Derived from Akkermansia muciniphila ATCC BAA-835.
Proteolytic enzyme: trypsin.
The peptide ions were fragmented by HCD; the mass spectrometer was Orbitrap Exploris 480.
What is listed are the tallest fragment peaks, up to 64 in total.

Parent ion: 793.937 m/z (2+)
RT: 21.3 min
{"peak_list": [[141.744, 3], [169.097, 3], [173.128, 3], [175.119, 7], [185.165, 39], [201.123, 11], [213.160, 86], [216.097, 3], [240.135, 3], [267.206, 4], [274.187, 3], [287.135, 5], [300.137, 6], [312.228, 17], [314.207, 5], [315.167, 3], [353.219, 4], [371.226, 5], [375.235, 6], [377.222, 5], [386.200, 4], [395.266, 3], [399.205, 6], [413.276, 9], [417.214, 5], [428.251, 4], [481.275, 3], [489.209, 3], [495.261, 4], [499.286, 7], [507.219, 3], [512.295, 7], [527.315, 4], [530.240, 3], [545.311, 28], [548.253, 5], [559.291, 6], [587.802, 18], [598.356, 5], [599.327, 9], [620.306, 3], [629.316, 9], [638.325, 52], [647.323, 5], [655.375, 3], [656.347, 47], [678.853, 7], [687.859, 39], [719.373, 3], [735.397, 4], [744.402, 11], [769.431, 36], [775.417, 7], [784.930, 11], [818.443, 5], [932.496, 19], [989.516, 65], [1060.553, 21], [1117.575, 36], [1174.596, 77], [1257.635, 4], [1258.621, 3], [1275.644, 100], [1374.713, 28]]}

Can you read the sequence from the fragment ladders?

Precursor (2+) at m/z 793.937: neutral mass 1585.859 Da.

y fragments, read from the C-terminus, starting with one water and one proton (19.018):
y1 175.119: +156.101 = R
y2 274.187: +99.068 = V
y3 375.235: +101.048 = T
y4 512.295: +137.060 = H
y5 599.327: +87.032 = S
y6 656.347: +57.020 = G
y7 769.431: +113.084 = L/I
y8 932.496: +163.065 = Y
y9 989.516: +57.020 = G
y10 1060.553: +71.037 = A
y11 1117.575: +57.022 = G
y12 1174.596: +57.021 = G
y13 1275.644: +101.048 = T
y14 1374.713: +99.069 = V
Gap from the last y ion to MH+: 212.15 = maybe L/I + V; order not shown

With a proton (1.007) as the starting point, the b ladder from the N-terminus reads:
b2 213.160: +212.153 = maybe L/I + V; order not shown
b3 312.228: +99.068 = V
b4 413.276: +101.048 = T
b 527.315: +114.039 = a gap consistent with N, or G + G
b 598.356: +71.041 = A
b 655.375: +57.019 = G
b 818.443: +163.068 = Y

That gives [212.153]VTGGAGYLGSHTVR; these steps do not settle the rest. L stands for leucine or isoleucine, which have the same mass.

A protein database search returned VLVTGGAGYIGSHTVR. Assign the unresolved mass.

212.153 Da is VL, whose residues add up to 212.152.
Its calculated mass is 1585.858 Da, and the precursor gives 1585.859.

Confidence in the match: firm
Assignments: {"173.128": "int VT-CO", "175.119": "y1", "185.165": "a2", "201.123": "int VT", "213.160": "b2", "216.097": "int TGG", "274.187": "y2", "287.135": "int TGGA", "312.228": "b3", "314.207": "int LVT", "315.167": "int VTGG", "371.226": "int LVTG", "375.235": "y3", "395.266": "b4-H2O", "413.276": "b4", "495.261": "y9^2", "512.295": "y4", "527.315": "b6", "559.291": "y11^2", "587.802": "y12^2", "598.356": "b7", "599.327": "y5", "629.316": "y13-H2O^2", "638.325": "y13^2", "655.375": "b8", "656.347": "y6", "678.853": "y14-H2O^2", "687.859": "y14^2", "735.397": "y15-H2O^2", "744.402": "y15^2", "769.431": "y7", "784.930": "parent-H2O^2", "818.443": "b9", "932.496": "y8", "989.516": "y9", "1060.553": "y10", "1117.575": "y11", "1174.596": "y12", "1257.635": "y13-H2O", "1258.621": "y13-NH3", "1275.644": "y13", "1374.713": "y14"}